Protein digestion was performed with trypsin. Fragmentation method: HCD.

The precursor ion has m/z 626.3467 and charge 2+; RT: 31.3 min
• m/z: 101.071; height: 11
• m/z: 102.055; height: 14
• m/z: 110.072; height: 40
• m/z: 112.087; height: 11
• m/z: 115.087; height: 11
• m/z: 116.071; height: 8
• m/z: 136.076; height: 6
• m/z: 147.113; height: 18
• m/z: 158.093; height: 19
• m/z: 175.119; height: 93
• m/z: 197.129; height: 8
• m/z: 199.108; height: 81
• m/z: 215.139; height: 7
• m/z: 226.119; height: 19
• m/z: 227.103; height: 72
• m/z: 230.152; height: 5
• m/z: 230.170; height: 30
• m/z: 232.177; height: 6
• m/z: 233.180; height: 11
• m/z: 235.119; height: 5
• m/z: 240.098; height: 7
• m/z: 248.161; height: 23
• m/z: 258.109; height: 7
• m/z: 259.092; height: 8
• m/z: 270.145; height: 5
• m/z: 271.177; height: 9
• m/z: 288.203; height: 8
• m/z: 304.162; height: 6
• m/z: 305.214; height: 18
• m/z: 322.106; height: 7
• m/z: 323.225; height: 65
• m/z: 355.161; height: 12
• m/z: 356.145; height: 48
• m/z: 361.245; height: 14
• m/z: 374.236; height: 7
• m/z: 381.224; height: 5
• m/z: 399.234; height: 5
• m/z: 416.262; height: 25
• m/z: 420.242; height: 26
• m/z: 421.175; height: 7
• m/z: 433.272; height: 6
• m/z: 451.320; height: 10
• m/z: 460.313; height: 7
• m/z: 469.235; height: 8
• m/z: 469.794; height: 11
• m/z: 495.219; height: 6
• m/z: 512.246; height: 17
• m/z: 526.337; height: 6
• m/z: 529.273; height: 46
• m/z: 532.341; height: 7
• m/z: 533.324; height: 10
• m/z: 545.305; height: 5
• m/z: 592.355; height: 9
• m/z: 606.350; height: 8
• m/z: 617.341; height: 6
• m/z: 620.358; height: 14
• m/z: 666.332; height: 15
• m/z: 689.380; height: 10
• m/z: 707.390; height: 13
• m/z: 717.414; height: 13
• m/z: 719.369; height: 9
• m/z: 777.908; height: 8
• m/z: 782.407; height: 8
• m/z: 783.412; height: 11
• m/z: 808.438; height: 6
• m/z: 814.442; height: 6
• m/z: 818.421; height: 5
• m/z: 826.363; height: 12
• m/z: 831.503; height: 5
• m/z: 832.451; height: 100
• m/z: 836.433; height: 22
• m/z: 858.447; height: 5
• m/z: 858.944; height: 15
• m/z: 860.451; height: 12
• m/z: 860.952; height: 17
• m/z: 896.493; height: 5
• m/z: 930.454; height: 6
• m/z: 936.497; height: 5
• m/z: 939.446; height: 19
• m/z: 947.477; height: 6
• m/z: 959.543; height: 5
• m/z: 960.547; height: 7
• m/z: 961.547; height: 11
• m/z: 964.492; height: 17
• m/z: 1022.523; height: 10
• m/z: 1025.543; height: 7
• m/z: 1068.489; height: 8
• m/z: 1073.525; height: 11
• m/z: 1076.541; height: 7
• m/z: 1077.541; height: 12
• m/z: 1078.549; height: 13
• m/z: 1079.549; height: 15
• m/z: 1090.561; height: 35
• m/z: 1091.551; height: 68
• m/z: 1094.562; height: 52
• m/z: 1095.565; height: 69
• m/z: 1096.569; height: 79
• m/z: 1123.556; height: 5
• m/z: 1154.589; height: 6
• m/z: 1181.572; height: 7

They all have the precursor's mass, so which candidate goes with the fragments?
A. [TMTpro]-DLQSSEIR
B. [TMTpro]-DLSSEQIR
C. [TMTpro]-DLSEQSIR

Best fit: B

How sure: 99%
Labelled peaks:
y1 +R 175.119
y2 +I 288.203
y3 +Q 416.262
y4 +E 545.305
y6 +SS 719.369
y7 +L 832.451
b1 +[TMTpro]-D 420.242
b2 +L 533.324
b3 +S 620.358
b4 +S 707.390
b5 +E 836.433
b6 +Q 964.492
y1-NH3 158.093
y2-NH3 271.177
y3-NH3 399.234
y7-H2O 814.442
b4-H2O 689.380
b5-H2O 818.421
a5 808.438
a6 936.497
parent-H2O 2+ 617.341
imm(Q) 101.071
imm(E) 102.055
imm(R-NH3) 112.087
whole tag 305.214